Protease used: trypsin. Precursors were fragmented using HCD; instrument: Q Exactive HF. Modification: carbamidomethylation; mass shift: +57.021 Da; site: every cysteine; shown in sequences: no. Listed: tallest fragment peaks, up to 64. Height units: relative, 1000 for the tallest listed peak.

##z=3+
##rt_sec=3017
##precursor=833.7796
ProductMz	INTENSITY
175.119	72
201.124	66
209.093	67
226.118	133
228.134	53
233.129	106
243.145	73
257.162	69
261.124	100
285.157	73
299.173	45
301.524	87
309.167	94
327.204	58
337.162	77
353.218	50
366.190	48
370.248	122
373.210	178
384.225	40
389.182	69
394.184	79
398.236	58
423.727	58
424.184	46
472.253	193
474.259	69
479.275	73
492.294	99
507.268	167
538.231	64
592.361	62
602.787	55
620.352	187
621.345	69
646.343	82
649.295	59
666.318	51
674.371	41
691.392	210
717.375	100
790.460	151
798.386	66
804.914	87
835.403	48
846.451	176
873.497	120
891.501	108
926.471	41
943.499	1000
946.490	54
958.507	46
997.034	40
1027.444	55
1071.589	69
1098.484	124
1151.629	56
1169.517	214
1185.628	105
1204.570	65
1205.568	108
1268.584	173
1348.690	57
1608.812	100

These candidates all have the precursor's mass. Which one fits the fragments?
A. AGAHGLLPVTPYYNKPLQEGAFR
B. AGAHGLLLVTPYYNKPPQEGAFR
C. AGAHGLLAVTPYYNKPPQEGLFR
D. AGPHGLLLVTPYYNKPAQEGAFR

C fits best. Ion types: b and y; matched: 6 for A, 6 for B, 21 for C and 2 for D.

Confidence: 0.99
Peak labels:
ion	m/z
y8+	943.499
b8+	691.392
y8++	472.253
b7+	620.352
y7+	846.451
b6+	507.268
b9+	790.460
int PQ	226.118
b10-H2O+	873.497
b10+	891.501
int PY-CO	233.129
y10+	1185.628
int PY	261.124
y13+	1608.812
y4+	492.294
a4+	309.167
y13++	804.914
b5+	394.184
b4+	337.162
int NK	243.145
a6+	479.275
y1+	175.119
y9+	1071.589
y5+	621.345
int VT	201.124
int PYYN	538.231
a7+	592.361
y7++	423.727
y11+	1348.690
b12+	1151.629
y6-H2O++	366.190
int PYY	424.184
y8-NH3+	926.471
y17++	997.034